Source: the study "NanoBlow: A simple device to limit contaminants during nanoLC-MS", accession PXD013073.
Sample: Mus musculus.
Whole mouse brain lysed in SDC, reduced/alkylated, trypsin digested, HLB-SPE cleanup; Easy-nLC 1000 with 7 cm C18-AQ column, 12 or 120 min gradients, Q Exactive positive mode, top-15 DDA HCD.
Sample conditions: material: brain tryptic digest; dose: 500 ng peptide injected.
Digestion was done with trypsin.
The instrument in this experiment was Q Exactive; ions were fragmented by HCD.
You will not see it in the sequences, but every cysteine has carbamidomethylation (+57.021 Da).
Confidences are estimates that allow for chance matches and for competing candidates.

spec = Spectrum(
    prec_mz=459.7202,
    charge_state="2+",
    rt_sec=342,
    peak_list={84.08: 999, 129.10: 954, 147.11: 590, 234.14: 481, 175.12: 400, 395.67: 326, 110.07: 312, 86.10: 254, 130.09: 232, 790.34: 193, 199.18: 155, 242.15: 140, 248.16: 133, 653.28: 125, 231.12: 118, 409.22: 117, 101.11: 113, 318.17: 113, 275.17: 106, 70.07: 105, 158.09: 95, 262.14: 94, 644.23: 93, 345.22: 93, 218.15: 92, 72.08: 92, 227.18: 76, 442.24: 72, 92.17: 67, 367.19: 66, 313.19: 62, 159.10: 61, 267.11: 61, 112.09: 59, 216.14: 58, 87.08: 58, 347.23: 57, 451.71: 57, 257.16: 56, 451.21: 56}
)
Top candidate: KHEDFDK, confident, 99%
Modified residues: none
Formula: C40H59N11O14
Explained intensity: 56%
Bond coverage: 5 of 6
Protein match: Spectrin alpha chain, non-erythrocytic 1 (Sptan1, P16546)
Residues: 1486-1492
Organism: Mus musculus
Observed mass: 917.426 Da
Fragment ions:
y(1)	147.11
y(2)	262.14
y(3)	409.22
y(5)	653.28
y(6)	790.34
y(6)^2	395.67
y(1)-H2O	129.10
y(1)-NH3	130.09
a(1)	101.11
precursor-NH3^2	451.21
imm K-NH3	84.08
imm H	110.07
precursor-NH3^2 M+1	451.71